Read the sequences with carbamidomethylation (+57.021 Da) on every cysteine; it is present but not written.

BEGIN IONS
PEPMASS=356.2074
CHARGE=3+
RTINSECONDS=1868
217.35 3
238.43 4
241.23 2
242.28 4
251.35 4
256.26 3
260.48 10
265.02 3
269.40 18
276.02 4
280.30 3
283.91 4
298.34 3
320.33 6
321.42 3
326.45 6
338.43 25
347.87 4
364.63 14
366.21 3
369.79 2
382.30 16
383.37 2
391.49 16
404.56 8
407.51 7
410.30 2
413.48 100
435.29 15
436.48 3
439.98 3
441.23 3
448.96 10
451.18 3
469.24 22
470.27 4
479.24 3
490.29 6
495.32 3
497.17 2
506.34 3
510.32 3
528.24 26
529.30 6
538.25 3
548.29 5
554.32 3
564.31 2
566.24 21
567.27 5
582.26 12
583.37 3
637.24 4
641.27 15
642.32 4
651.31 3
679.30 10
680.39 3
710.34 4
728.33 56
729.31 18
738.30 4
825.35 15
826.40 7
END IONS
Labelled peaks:
  364.63 y6^2
  413.48 y7^2
  448.96 y8^2
  528.24 y4
  529.30 y4 M+1
  641.27 y5
  642.32 y5 M+1
  728.33 y6
  729.31 y6 M+1
  825.35 y7
  826.40 y7 M+1
Best match: AVAPSIHMIK (near certain, 99%)
Monoisotopic mass: 1065.6005 Da
Bonds covered: 5 of 9
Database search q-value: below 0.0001
From protein: Stage IV sporulation protein A (spoIVA, P35149)
Organism: Bacillus subtilis

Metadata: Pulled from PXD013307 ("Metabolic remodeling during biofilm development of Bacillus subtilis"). This one is from Bacillus subtilis subsp. subtilis NCIB 3610 = ATCC 6051 = DSM 10. Conditions of this sample: strain: NCIB 3610; material: pellicle biofilm cells; time: 32 h. Protein digestion was performed with trypsin. The peptide ions were fragmented by HCD. Fragment masses are of low resolution, good to about 0.5 m/z.